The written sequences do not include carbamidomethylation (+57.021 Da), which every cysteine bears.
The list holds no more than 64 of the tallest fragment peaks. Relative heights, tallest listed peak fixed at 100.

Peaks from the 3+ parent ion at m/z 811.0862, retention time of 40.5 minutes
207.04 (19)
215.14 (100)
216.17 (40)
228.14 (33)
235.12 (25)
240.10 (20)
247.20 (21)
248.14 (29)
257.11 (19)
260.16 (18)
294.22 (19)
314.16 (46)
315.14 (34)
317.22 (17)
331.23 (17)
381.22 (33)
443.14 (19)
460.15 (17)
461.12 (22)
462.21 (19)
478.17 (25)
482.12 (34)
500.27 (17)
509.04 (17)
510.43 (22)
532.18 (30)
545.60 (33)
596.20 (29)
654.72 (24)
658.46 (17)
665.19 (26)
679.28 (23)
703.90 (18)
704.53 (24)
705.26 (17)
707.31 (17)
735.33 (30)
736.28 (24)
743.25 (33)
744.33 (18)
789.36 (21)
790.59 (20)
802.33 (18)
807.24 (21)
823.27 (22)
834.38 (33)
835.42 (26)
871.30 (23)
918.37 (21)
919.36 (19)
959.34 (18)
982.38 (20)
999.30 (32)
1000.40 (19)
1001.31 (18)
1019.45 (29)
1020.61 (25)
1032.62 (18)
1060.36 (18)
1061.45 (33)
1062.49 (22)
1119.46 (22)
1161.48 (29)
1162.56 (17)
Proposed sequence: LNTVVHAVQGVGASVQQFNTSM[Oxidation]K (prob. 99%)
Elemental formula: C104H171N31O34S
Calculated mass: 2430.2325 Da
Error: +1.7 ppm
Bond coverage: 9 of 22
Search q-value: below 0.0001
Protein match: UPF0478 protein YtxG (ytxG, P40779)
Residues: 76-98
Observed mass: 2430.237 Da
Matched peaks:
482.12,y4
743.25,y6
228.14,b2
834.38,b8
381.22,y3
999.30,y8
735.33,b7 or y14²⁺
1019.45,b10
596.20,y5
871.30,y7
510.43,b10²⁺
918.37,b18²⁺
982.38,y8-NH3
1000.40,y8 M+1
744.33,y6 M+1
658.46,b14-H2O²⁺
707.31,a7 or y13²⁺
500.27,y8²⁺

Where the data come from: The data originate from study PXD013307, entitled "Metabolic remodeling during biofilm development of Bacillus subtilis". Organism of origin: Bacillus subtilis subsp. subtilis NCIB 3610 = ATCC 6051 = DSM 10. Sample conditions: strain: NCIB 3610; material: pellicle biofilm cells; time: 28 h. Protease for the digest: trypsin. The technique used to fragment the peptides was HCD. MS2 resolution: low (0.5 m/z tolerance).